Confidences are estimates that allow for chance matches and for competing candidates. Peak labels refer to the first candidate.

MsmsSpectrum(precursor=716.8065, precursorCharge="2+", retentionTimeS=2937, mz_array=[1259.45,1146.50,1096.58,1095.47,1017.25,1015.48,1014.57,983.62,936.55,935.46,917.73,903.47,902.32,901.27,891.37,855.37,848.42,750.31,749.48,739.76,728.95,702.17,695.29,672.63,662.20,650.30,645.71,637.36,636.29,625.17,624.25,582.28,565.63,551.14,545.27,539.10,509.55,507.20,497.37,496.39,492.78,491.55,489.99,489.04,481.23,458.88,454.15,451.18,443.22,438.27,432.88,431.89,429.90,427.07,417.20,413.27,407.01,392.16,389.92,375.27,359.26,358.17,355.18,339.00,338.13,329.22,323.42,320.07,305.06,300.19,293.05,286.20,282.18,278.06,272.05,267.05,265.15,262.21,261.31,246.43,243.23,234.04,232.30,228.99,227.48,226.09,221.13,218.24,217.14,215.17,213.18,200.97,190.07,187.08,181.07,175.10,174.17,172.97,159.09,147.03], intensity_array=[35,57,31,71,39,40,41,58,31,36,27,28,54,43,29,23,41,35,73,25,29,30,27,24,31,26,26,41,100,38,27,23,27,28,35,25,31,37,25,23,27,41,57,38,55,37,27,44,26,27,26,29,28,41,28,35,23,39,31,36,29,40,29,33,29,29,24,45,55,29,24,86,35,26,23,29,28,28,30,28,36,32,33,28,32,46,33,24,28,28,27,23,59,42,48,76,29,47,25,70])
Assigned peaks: y2 +NK = 261.31; y3 +M = 392.16; y4 +N[Deamidated] = 507.20; y5 +E = 636.29; y6 +I = 749.48; y6++ = 375.27; y7 +V = 848.42; y8 +S = 935.46; y9 +C[Carbamidomethyl] = 1095.47; b2 +SS = 175.10; b3 +Y = 338.13; y1 or a2 = 147.03; y5 isotope = 637.36; y6 isotope = 750.31; y9 isotope = 1096.58
Best hit: SSYC[Carbamidomethyl]SVIEN[Deamidated]MNK (confidence 85%); else SSYC[Carbamidomethyl]SVIENMN[Deamidated]K (confidence 15%)
The fragments leave the site open.
Molecular formula: C58H93N15O23S2
Precursor mass error: -1.8 ppm
Share of listed intensity explained: 21%
Protein match: Ankycorbin (RAI14, Q9P0K7)
Protein's organism: Homo sapiens
Neutral mass: 1431.598 Da

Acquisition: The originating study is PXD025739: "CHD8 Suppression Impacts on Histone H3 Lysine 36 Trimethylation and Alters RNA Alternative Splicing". The sample material stems from Homo sapiens. The study examines how suppression of the autism-associated chromatin remodeler CHD8 affects histone marks and alternative splicing in human iPSC-derived neural progenitors. The mass spectrometry part maps the CHD8 interactome by immunoprecipitating endogenous CHD8 from nuclear extracts with two independent antibodies (N- and C-terminal) against IgG controls, in biological replicates. The sample: strain: iPSC-derived neural progenitor line GM8330-8; material: nuclear fraction; treatment: CHD8 immunoprecipitation (antibody NB100-60418, C-terminal); extract: co-immunoprecipitate, in-gel trypsin digest. The digesting enzyme was trypsin. Peptides were fragmented with HCD and the spectra were recorded on Orbitrap Fusion. Fragment masses are of low resolution, good to about 0.5 m/z.